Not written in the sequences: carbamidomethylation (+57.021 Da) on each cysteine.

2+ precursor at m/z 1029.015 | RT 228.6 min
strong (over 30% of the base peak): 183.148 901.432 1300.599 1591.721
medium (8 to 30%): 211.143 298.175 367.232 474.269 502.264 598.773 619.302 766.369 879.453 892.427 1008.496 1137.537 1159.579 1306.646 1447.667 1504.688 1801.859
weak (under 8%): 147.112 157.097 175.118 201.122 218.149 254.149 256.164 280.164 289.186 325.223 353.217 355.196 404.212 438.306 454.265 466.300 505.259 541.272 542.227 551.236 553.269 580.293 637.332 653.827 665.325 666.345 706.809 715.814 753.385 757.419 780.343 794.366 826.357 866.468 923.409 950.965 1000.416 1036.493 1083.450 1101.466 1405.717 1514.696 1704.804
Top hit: VGVPISGFYEEIFNTDAAK
Estimated confidence: 99%
Next best: -
Molecular formula: C95H141N21O30
Calculated mass: 2056.0153 Da
Explained intensity: 76%
Neutral mass: 2056.015 Da
Residues the ladder does not order: V1-G2
Fragment assignments:
- y1+, 147.112
- y2+, 218.149
- y3+, 289.186
- y4+, 404.212
- y5+, 505.259
- y6+, 619.302
- y7+, 766.369
- y8+, 879.453
- y9+, 1008.496
- y10+, 1137.537
- y11+, 1300.599
- y12+, 1447.667
- y13+, 1504.688
- y14+, 1591.721
- y15+, 1704.804
- y16+, 1801.859
- y16++, 901.432
- y17++, 950.965
- b2+, 157.097
- b3+, 256.164
- b4+, 353.217
- b5+, 466.300
- b8+, 757.419
- y2-NH3+, 201.122
- y16-H2O++, 892.427
- a4+, 325.223
- a5+, 438.306
- internal-PI-CO, 183.148
- internal-PI, 211.143
- internal-GVP, 254.149
- internal-PIS-H2O, 280.164
- internal-PIS, 298.175
- internal-PISG, 355.196
- internal-GVPI, 367.232
- internal-PISGF, 502.264
- internal-PISGFY, 665.325

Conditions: Digestion of the proteins employed trypsin. Fragment spectra were generated by HCD and measured on Q Exactive.